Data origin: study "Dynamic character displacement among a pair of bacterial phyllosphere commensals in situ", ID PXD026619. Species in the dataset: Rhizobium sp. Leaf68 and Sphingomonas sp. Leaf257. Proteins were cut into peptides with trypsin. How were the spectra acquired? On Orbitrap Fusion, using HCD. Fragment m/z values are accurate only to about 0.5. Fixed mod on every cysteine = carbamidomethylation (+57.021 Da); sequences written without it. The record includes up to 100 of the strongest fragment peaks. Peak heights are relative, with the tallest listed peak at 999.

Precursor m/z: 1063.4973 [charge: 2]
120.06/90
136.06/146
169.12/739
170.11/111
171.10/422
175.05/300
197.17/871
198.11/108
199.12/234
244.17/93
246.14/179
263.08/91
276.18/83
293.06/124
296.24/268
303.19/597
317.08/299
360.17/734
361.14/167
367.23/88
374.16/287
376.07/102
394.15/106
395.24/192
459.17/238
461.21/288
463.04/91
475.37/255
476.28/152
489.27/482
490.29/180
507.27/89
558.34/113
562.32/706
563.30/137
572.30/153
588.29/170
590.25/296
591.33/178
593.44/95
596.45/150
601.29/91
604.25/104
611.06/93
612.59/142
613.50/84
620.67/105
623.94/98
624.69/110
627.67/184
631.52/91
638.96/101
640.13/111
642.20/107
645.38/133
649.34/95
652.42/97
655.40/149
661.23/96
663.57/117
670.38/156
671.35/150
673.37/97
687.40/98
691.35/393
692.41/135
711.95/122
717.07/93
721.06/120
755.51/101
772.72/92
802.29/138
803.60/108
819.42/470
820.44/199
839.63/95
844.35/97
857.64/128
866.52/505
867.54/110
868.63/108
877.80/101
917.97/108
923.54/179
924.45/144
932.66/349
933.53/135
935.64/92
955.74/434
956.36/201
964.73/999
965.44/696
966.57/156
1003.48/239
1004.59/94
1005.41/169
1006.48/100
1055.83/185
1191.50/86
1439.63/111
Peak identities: y1+ +R (175.05); y2+ +A (246.14); y3+ +G (303.19); y4+ +A (374.16); y5+ +T (475.37); y6+ +S (562.32); y7+ +E (691.35); y8+ +Q (819.42); y9+ +W (1005.41); y11+ +EG (1191.50); y11++ (596.45); y13+ +TM(ox) (1439.63); y15++ +YE (866.52); y17++ +PV (964.73); b2+ +VV (199.12); b3+ +P (296.24); b4+ +V (395.24); b5+ +Y (558.34); b6+ +E (687.40); y7-H2O+ (673.37); a2+ (171.10); a4+ (367.23); imm Y (136.06); y6+ isotope (563.30); y7+ isotope (692.41); y8+ isotope (820.44); y9+ isotope (1006.48)
Leading candidate: VVPVYETM(ox)EGWQESTAGAR
Confidence: 99%
Close rivals: none found
Mods: oxidation on M8 | Theoretical neutral mass: 2124.9786 Da | Intensity explained: 36% | Protein: Adenylosuccinate synthetase (purA, A0ABU5LM32) | Residues: 366-384 | Precursor neutral mass: 2124.980 Da | Residues the ladder does not order: T7-M8, E9-G10